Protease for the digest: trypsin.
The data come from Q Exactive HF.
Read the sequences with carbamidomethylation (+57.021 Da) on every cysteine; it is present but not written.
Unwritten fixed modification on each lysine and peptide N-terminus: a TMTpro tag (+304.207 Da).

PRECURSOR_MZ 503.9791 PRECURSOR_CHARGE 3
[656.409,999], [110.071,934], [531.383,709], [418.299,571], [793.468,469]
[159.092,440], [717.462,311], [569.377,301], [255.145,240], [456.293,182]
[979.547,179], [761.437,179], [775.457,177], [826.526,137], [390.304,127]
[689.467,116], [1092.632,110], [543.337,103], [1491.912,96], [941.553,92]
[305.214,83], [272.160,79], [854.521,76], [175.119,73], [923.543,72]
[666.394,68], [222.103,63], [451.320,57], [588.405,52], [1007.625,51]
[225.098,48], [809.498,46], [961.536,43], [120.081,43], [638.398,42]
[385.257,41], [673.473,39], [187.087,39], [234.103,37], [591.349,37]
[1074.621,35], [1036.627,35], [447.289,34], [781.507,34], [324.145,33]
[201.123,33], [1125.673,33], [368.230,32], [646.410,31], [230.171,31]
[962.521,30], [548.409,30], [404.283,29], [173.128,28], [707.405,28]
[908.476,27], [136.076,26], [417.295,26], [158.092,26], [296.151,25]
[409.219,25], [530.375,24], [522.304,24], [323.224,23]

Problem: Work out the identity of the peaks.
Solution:
175.12  y1
385.26  y3
456.29  y4
569.38  y5
656.41  y6
793.47  y7
979.55  y8
1092.63  y9
418.30  b1
531.38  b2
717.46  b3
854.52  b4
941.55  b5
1125.67  b7
158.09  y1-NH3
255.15  y2-NH3
368.23  y3-NH3
638.40  y6-H2O
775.46  y7-H2O
961.54  y8-H2O
962.52  y8-NH3
1074.62  y9-H2O
923.54  b5-H2O
1036.63  b6-H2O
390.30  a1
689.47  a3
826.53  a4
173.13  int. SL-CO
201.12  int. SL
225.10  int. HS
272.16  int. SLA
296.15  int. WH-CO
324.15  int. WH
409.22  int. HSLA
110.07  immonium H
159.09  immonium W
305.21  cleaved tag

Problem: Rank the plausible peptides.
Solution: IIWHSLALPR (99%)

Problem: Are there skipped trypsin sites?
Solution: Count: 0.